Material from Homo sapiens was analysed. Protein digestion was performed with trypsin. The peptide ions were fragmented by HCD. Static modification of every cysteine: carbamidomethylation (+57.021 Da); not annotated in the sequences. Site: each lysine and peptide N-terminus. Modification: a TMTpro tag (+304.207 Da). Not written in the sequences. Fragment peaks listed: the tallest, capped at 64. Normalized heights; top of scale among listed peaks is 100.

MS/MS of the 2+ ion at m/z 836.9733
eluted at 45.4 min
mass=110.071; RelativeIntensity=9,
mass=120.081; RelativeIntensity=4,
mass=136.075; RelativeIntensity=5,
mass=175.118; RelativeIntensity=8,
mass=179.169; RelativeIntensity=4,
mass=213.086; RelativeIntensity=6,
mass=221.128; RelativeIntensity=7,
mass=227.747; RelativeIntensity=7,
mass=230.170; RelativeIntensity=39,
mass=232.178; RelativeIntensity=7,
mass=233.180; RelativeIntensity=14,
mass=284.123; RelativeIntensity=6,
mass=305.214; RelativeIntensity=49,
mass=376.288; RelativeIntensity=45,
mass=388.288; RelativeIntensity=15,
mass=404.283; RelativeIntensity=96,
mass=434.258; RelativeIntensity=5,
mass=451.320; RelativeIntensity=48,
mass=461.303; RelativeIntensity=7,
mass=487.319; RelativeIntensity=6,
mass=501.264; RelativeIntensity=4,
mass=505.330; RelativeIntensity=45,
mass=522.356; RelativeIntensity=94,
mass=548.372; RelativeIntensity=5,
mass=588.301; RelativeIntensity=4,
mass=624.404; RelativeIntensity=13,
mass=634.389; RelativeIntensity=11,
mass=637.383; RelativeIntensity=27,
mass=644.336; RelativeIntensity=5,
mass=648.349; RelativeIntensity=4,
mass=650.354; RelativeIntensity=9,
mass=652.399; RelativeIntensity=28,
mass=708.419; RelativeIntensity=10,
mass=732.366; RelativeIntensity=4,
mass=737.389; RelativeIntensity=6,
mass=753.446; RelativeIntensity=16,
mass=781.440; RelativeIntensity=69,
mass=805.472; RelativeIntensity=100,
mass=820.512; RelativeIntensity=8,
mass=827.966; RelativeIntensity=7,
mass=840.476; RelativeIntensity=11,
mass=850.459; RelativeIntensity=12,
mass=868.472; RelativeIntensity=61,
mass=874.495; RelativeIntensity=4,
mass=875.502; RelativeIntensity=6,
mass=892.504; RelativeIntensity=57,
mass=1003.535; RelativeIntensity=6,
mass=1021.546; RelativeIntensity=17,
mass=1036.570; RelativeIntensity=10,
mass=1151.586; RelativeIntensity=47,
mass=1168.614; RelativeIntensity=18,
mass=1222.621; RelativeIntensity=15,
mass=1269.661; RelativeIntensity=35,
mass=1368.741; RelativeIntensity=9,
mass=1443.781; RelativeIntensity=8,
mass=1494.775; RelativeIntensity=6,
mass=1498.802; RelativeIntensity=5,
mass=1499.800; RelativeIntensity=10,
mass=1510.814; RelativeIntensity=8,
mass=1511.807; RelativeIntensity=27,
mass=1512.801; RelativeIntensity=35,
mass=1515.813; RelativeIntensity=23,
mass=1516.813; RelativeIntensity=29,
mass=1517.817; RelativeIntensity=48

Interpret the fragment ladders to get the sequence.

Converting the precursor at m/z 836.9733 (2+) to neutral mass gives 1671.932 Da.

y series, reading in from the C-terminus, initial value water plus a proton (19.018):
y1 451.320: +432.302 = K(+304.21)
y2 522.356: +71.036 = A
y3 637.383: +115.027 = D
y4 708.419: +71.036 = A
y5 805.472: +97.053 = P
y6 892.504: +87.032 = S
y7 1021.546: +129.042 = E
y8 1168.614: +147.068 = F
y9 1269.661: +101.047 = T
Last y -> MH+ (whole peptide): 403.28 = V with the terminal +304.21

For the b series, read from the N-terminus and start from a proton (1.007):
b1 404.283: +403.276 = V with the terminal +304.21
b2 505.330: +101.047 = T
b3 652.399: +147.069 = F
b4 781.440: +129.041 = E
b5 868.472: +87.032 = S
b7 1036.570: +168.098 = a mass that would fit A + P
b8 1151.586: +115.016 = D
b9 1222.621: +71.035 = A
What is left from the last b ion to MH+ less water: 432.31 = K(+304.21)

The spectrum is assigned to VTFESPADAK, calculated mass 1671.933 Da.

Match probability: 99%
Fragment matches:
- imm F, 120.081
- PAD internal, 284.123
- intact tag, 305.214
- a1+, 376.288
- b1+, 404.283
- y1+, 451.320
- b2-H2O+, 487.319
- b2+, 505.330
- y2+, 522.356
- a3+, 624.404
- b3-H2O+, 634.389
- y3+, 637.383
- b3+, 652.399
- y4+, 708.419
- a4+, 753.446
- b4+, 781.440
- y5+, 805.472
- p-H2O++, 827.966
- a5+, 840.476
- b5-H2O+, 850.459
- b5+, 868.472
- y6-H2O+, 874.495
- y6+, 892.504
- y7-H2O+, 1003.535
- y7+, 1021.546
- b7+, 1036.570
- b8+, 1151.586
- y8+, 1168.614
- b9+, 1222.621
- y9+, 1269.661